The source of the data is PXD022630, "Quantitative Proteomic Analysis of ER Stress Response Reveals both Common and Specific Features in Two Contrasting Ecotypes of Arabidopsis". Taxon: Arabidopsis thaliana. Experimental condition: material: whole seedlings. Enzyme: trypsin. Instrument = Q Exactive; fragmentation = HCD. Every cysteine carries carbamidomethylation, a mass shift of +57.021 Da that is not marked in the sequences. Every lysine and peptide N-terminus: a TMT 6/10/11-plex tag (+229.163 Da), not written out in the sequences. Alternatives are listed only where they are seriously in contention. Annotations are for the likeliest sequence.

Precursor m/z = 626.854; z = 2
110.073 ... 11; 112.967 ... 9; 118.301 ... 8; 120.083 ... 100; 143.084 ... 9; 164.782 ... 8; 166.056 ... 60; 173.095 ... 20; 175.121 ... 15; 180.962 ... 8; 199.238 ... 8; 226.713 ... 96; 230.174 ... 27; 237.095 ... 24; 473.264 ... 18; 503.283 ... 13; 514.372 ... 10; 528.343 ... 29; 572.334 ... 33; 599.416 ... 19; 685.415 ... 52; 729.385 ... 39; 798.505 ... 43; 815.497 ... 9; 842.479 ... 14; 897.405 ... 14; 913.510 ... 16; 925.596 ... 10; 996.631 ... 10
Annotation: 166.06 [y1]; 237.10 [y2]; 473.26 [b2]; 572.33 [b3]; 685.42 [b4]; 798.51 [b5]; 173.10 [y2-CH4SO]; 143.08 [internal AA]; 120.08 [immonium F]; 230.17 [whole tag]
Matches:
  DQVLLFAAM(+15.99) 99%
Mods: oxidation on M9
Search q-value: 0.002
Order not fixed by the main ion series: D1-Q2, F6-A7